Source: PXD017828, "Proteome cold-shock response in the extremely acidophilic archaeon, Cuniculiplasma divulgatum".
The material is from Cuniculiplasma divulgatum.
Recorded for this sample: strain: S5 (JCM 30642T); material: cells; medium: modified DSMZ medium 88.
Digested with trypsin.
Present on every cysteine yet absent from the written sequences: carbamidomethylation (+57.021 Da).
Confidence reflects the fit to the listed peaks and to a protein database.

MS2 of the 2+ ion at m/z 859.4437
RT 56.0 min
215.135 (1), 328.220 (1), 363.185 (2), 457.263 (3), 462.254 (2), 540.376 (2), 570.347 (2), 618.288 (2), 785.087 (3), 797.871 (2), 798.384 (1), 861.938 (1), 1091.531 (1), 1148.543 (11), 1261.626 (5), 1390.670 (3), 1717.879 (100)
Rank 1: TILELGGNNCAIVSEK
Probability correct: 90%
Also possible: none close
Modifications: only the fixed ones
Chemical formula: C72H124N20O26S
Error: +0.7 ppm
Explained intensity: 92%
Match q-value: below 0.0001
From protein: NAD-dependent aldehyde dehydrogenase (CPM_0623, A0A1N5TPY2)
Location: 265-280
Measured neutral mass: 1716.873 Da
Order not shown by the fragments: T1-I2, G7-I12, S14-K16
Peak annotations:
215.135: b2
328.220: b3
363.185: y3
457.263: b4
462.254: y4
570.347: b5
1091.531: y10
1148.543: y11
1261.626: y12
1390.670: y13
1717.879: parent